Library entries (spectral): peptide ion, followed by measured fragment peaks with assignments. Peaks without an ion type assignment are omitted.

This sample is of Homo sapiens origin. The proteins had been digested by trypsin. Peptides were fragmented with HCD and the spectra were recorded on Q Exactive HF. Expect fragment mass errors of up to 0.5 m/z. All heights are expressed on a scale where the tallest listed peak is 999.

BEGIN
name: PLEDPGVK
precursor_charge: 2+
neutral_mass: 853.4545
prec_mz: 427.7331
Peak	Peak m/z	rel. int.	annotation
1	129.2	81	y1-H2O
2	147.2	122	y1
3	183.2	506	a2
4	211.2	185	b2
5	228.3	28	y2-H2O
6	246.3	90	y2
7	303.3	115	y3
8	340.2	73	b3
9	382.2	42	y4-H2O
10	400.3	999	y4
11	401.2	79	y4 isotope
12	455.2	174	b4
13	498.2	20	y5-NH3
14	515.3	30	y5
15	609.3	43	b6
16	626.3	16	y6-H2O
17	644.3	59	y6
18	757.4	118	y7
19	758.5	18	y7 isotope
END
ID confidence: 0.99

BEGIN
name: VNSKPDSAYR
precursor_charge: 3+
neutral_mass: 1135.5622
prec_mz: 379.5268
Peak	Peak m/z	rel. int.	annotation
1	136.1	84	immonium Y
2	157.1	106	y1-H2O
3	175.1	258	y1
4	196.2	95	b2-H2O
5	321.2	82	b6^2+ or y2-NH3
6	338.2	65	y2
7	354.8	123	y6^2+
8	409.3	81	y3
9	496.3	545	y4
10	497.3	155	y4 isotope
11	611.3	167	y5
12	612.3	49	y5 isotope
13	691.4	68	y6-NH3
14	708.4	999	y6
15	709.3	421	y6 isotope
16	836.4	45	y7
END
ID confidence: 0.99

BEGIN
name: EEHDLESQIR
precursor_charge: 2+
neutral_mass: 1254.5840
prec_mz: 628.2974
Peak	Peak m/z	rel. int.	annotation
1	175.2	224	y1
2	231.2	112	a2
3	288.2	74	y2
4	364.2	82	y6-H2O^2+
5	378.2	195	b3-H2O
6	396.2	142	b3
7	399.1	100	y3-NH3
8	493.2	284	b4-H2O
9	499.3	485	y8^2+
10	503.3	325	y4
11	511.1	80	b4
12	619.3	139	precursor-H2O^2+
13	632.3	331	y5
14	745.4	565	y6
15	746.4	83	y6 isotope
16	860.4	999	y7
17	861.5	142	y7 isotope
18	997.5	177	y8
END
ID confidence: 0.99